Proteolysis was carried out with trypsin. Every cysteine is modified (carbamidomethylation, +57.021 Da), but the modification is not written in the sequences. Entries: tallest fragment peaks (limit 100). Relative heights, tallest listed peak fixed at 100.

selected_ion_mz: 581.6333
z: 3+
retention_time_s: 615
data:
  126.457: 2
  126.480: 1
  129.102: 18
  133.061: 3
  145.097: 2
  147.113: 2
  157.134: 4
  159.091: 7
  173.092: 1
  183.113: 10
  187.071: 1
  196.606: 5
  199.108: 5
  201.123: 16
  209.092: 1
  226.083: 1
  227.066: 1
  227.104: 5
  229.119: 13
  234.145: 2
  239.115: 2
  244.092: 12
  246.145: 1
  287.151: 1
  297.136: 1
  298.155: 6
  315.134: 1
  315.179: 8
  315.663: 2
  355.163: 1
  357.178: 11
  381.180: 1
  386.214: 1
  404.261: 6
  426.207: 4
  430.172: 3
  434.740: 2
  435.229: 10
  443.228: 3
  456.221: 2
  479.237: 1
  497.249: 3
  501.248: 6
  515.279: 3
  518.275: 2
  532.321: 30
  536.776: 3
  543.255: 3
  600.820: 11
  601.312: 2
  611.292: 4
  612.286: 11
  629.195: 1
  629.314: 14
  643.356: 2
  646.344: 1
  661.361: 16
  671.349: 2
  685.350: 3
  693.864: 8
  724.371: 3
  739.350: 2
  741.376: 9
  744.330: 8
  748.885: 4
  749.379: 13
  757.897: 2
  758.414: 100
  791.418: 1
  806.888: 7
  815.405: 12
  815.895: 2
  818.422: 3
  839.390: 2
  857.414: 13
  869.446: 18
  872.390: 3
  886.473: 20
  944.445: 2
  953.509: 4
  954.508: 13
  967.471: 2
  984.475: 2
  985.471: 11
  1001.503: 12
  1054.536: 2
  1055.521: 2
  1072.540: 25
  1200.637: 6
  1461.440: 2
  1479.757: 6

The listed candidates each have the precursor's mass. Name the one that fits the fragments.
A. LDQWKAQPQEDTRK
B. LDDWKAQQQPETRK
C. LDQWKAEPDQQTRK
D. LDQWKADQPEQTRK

Result: D, LDQWKADQPEQTRK. b and y ions matched in the spectrum: 15 for A, 9 for B, 16 for C and 21 for D.

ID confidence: 99%
Annotated peaks: y1 (147.11), y3 (404.26), y4 (532.32), y5 (661.36), y6 (758.41), y7 (886.47), y8 (1001.50), y8^2 (501.25), y9 (1072.54), y9^2 (536.78), y10 (1200.64), y10^2 (600.82), y11^2 (693.86), y12^2 (757.90), y13^2 (815.41), b2 (229.12), b3 (357.18), b4 (543.26), b5 (671.35), b7 (857.41), b8 (985.47), y1-H2O (129.10), y5-H2O (643.36), y7-NH3 (869.45), y7-H2O^2 (434.74), y7-NH3^2 (435.23), y8-NH3 (984.48), y9-H2O (1054.54), y9-NH3 (1055.52), y11-NH3^2 (685.35), y12-H2O^2 (748.89), y12-NH3^2 (749.38), y13-NH3^2 (806.89), b6-H2O (724.37), b8-H2O (967.47), a2 (201.12), AD internal (187.07), PE-CO internal (199.11), PE-H2O internal (209.09), PE internal (227.10), DQ internal (244.09), QPE internal (355.16), QTR internal (386.21), DQW internal (430.17), KADQ internal (443.23), Imm-W (159.09)